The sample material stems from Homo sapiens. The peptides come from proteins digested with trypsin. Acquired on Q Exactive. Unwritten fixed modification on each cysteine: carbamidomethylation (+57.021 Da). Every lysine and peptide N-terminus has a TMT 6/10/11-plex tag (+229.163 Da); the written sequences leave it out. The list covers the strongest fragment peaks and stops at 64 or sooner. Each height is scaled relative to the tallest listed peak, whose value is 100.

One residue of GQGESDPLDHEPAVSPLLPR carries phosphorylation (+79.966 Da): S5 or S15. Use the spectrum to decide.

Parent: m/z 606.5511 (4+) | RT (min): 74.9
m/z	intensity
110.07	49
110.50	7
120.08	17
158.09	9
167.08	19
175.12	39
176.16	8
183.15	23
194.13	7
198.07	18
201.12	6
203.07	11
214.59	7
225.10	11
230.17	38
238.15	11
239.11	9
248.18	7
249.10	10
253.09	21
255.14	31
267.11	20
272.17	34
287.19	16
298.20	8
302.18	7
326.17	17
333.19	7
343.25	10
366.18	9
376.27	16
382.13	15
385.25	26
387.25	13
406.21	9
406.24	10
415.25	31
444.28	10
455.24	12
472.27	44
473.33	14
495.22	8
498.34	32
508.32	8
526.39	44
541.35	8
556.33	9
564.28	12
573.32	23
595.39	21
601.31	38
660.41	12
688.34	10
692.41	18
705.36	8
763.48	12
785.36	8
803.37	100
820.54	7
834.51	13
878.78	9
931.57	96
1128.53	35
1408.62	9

The signal assigned to b5 at 688.34, b6 at 803.37 and b9 at 1128.53 is compatible with S15 and not with S5. The modification is assigned to S15: GQGESDPLDHEPAVS[Phospho]PLLPR.

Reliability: 99%
Marked peaks:
803.37	b6
931.57	y9-98
110.07	immonium H
472.27	b3
175.12	y1
601.31	b4
230.17	intact tag
1128.53	b9
272.17	y2
498.34	y4
255.14	y2-17
415.25	b2
385.25	y3
573.32	a4
253.09	internal-DH
595.39	y5
267.11	internal-HE
326.17	internal-DPL
287.19	b1
382.13	internal-DHE
387.25	a2
834.51	y8-98
455.24	b3-17
763.48	y7-98
225.10	internal-DH-28
203.07	internal-SD
249.10	internal-HE-18
444.28	a3
688.34	b5
366.18	internal-LDH
239.11	internal-HE-28
158.09	y1-17
785.36	b6-18
298.20	y5(2+)
495.22	internal-LDHE